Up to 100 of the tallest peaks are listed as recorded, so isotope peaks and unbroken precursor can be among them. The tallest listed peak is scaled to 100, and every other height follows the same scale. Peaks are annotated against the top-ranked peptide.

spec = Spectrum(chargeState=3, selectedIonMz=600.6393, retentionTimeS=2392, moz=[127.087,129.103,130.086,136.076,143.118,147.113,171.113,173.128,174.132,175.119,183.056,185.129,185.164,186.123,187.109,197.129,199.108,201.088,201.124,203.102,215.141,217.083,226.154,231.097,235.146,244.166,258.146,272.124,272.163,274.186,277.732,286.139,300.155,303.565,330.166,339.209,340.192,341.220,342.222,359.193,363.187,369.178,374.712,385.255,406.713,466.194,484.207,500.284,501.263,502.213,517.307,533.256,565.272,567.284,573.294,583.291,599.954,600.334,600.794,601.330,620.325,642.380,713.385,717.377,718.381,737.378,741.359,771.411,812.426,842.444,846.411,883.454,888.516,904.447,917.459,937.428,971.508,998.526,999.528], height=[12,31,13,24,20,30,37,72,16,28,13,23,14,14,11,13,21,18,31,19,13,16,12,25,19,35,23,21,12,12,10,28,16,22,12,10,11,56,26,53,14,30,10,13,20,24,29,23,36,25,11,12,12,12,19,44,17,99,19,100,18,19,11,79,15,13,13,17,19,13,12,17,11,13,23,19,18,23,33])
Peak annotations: 147.113 y1 +K, 363.187 y3 +SE, 620.325 y6 +ASV, 717.377 y7 +P, 359.193 y7^2, 846.411 y8 +E, 917.459 y9 +A, 171.113 b2 +VA, 300.155 b3 +E, 812.426 b8, 883.454 b9 +A, 129.103 y1-18, 130.086 y1-17, 258.146 y2-18, 143.118 a2, 272.163 a3, 272.124 internal AAE, 369.178 internal AAEP, 718.381 y7 iso1
Potential peptides: {"VAELEAQAAAEPASVSEK": "99%"}
Formula: C76H126N20O30; Theoretical neutral mass: 1798.8949 Da; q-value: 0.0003; Measured neutral mass: 1798.896 Da; Residues whose order the peaks leave open: V1-A2, L4-A8, A13-V15, S16-E17

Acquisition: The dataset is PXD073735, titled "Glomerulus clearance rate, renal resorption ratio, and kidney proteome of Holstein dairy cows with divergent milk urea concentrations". The sample was sourced from Bos taurus. Proteolysis was carried out with trypsin. Source instrument: Q Exactive HF.